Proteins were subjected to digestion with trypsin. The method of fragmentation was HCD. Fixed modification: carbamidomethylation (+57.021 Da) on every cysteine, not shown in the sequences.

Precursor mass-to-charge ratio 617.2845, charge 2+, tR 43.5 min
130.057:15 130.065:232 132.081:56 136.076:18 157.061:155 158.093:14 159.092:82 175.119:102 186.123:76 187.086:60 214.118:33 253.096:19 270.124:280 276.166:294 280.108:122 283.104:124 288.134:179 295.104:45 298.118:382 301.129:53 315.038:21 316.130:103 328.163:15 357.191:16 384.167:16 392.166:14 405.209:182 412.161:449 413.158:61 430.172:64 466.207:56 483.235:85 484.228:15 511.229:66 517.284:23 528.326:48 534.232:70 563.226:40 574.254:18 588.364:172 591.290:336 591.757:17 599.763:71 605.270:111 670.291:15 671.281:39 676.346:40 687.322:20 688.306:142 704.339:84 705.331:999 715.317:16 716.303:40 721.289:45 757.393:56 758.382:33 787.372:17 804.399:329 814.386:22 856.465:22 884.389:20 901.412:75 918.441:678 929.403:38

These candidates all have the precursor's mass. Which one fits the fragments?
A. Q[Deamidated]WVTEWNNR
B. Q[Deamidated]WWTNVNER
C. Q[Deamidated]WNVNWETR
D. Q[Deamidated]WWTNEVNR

Chosen: C (Q[Deamidated]WNVNWETR). Compare the matched b and y ions: 3 for A, 3 for B, 9 for C and 3 for D.

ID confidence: very high, 99%
Explained peaks:
158.093: y1-NH3
159.092: imm(W)
175.119: y1
186.123: internal NV-CO
214.118: internal NV
276.166: y2
288.134: a2
298.118: b2-H2O
301.129: internal WN
316.130: b2
328.163: internal NVN
405.209: y3
412.161: b3-H2O
430.172: b3
511.229: b4-H2O
591.290: y4
687.322: y5-H2O
688.306: y5-NH3
705.331: y5
787.372: y6-NH3
804.399: y6
901.412: y7-NH3
918.441: y7